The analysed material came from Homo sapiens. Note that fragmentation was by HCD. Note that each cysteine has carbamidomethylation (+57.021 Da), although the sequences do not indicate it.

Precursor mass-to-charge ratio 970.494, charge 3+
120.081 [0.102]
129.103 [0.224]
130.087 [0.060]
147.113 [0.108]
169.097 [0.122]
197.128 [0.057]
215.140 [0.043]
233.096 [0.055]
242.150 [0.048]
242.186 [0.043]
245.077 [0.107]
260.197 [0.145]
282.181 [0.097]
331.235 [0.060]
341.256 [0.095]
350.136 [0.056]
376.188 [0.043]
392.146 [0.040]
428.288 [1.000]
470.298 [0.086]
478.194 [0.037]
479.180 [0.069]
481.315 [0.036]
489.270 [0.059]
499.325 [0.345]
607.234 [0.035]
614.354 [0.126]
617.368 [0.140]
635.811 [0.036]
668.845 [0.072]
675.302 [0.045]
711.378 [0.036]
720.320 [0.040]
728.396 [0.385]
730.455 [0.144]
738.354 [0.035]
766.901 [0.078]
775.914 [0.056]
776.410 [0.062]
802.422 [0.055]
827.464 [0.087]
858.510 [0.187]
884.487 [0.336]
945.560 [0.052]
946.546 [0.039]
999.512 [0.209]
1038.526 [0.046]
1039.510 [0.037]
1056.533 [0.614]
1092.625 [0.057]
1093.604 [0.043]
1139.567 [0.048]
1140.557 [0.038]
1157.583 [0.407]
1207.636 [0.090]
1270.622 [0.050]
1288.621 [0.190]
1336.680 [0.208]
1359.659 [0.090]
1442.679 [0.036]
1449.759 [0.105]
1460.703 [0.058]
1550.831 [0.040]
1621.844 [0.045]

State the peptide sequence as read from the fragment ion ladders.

The 3+ precursor at m/z 970.494 corresponds to a neutral mass of 2908.460 Da.

y series, reading in from the C-terminus, initial value water plus a proton (19.018):
y1 147.113: +128.095 = K
y2 260.197: +113.084 = L/I
y3 331.235: +71.038 = A
y4 428.288: +97.053 = P
y5 499.325: +71.037 = A
y6 614.354: +115.029 = D
y7 728.396: +114.042 = N
y8 827.464: +99.068 = V
y9 884.487: +57.023 = G
y10 999.512: +115.025 = D
y11 1056.533: +57.021 = G
y12 1157.583: +101.050 = T
y13 1288.621: +131.038 = M
y14 1359.659: +71.038 = A
y15 1460.703: +101.044 = T
Taking the last y ion from MH+ leaves 1448.76 = an open gap

b series, reading in from the N-terminus, initial value a proton (1.007):
b2 242.186: +241.179 = a gap that fits K + L/I (order open)
b3 341.256: +99.070 = V
b4 470.298: +129.042 = E
b5 617.368: +147.070 = F
b6 730.455: +113.087 = L/I
b7 858.510: +128.055 = Q
b 1207.636: +349.126 = a gap that fits W + Y (order open)
b 1336.680: +129.044 = E
b 1449.759: +113.079 = L/I
b 1621.844: +172.085 = a gap that fits A + T (order open)

These steps get as far as {241.179}VEFLQ{349.126}ELTAMTGDGVNDAPALK, leaving the gaps open. Any L could be I.

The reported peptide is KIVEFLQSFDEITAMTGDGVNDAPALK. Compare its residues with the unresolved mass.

241.179: KI, 241.179 by calculation
349.126: SFD, 349.127 by calculation
The peptide's calculated mass is 2908.453 Da.

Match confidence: 99%
Peaks accounted for: {"immonium F": 120.081, "y1-H2O": 129.103, "y1-NH3": 130.087, "y1": 147.113, "internal AP": 169.097, "internal IT-H2O": 197.128, "internal IT": 215.140, "internal MT": 233.096, "internal LQ": 242.150, "b2": 242.186, "internal DE": 245.077, "y2": 260.197, "internal PAL": 282.181, "y3": 331.235, "b3": 341.256, "internal SFD": 350.136, "internal VEF": 376.188, "internal FDE": 392.146, "y4": 428.288, "b4": 470.298, "internal QSFD": 478.194, "internal SFDE": 479.180, "internal IVEF": 489.270, "y5": 499.325, "y6": 614.354, "b5": 617.368, "y13-H2O++": 635.811, "b11++": 668.845, "y7": 728.396, "b6": 730.455, "b13-H2O++": 766.901, "b13++": 775.914, "b13++ isotope": 776.410, "b14-H2O++": 802.422, "y8": 827.464, "b7": 858.510, "y9": 884.487, "y10": 999.512, "y11-H2O": 1038.526, "y11-NH3": 1039.510, "y11": 1056.533, "y12-H2O": 1139.567, "y12-NH3": 1140.557, "y12": 1157.583, "b10": 1207.636, "y13-H2O": 1270.622, "y13": 1288.621, "b11": 1336.680, "y14": 1359.659, "b12": 1449.759, "y15": 1460.703, "b14": 1621.844}